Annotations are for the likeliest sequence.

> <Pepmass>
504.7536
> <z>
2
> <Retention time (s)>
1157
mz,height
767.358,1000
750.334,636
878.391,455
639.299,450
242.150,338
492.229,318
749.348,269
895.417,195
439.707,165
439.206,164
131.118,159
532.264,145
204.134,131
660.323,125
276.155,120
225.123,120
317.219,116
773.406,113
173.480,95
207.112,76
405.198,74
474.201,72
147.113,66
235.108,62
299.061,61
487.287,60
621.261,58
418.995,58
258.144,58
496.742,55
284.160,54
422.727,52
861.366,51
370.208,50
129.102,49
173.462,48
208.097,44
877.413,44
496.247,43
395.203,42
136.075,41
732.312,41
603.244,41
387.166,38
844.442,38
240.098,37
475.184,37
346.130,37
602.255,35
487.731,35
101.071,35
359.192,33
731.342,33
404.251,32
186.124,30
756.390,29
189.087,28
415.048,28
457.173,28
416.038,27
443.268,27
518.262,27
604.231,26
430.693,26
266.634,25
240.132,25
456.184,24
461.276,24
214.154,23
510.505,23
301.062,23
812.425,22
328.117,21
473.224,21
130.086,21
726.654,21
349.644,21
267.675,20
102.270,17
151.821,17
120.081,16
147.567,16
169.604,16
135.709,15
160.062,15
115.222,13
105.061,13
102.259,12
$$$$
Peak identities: 147.113 = y1 | 276.155 = y2 | 405.198 = y3 | 492.229 = y4 | 639.299 = y5 | 767.358 = y6 | 895.417 = y7 | 242.150 = b2 | 370.208 = b3 | 129.102 = y1-H2O | 130.086 = y1-NH3 | 258.144 = y2-H2O | 749.348 = y6-H2O | 750.334 = y6-NH3 | 877.413 = y7-H2O | 878.391 = y7-NH3 | 439.206 = y7-H2O(2+) | 225.123 = b2-NH3 | 214.154 = a2 | 101.071 = Q immonium | 120.081 = F immonium | 439.707 = y7-H2O(2+) isotope
Candidates: {"LQQFSEEK": 0.99}
Elemental formula: C44H69N11O16
Calculated monoisotopic mass: 1007.4924 Da
Precursor mass error: +0.3 ppm
Intensity explained: 62%
Bonds covered: 7 of 7
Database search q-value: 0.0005
From protein: 60S ribosomal protein L19 (rpl19b, B6JWI9)
Neutral mass: 1007.493 Da
Probable second peptide in the scan: YALQHGYR (2+, m/z 504.26): 235.108 = b2 | 395.203 = y3 | 532.264 = y4 | 660.323 = y5 | 773.406 = y6 | 844.442 = y7

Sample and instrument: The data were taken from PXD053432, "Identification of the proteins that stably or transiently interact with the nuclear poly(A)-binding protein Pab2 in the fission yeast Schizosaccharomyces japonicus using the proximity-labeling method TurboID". Taxonomy: Schizosaccharomyces japonicus. The digest was prepared with trypsin. Tandem mass spectra were obtained on Orbitrap Fusion by means of HCD fragmentation.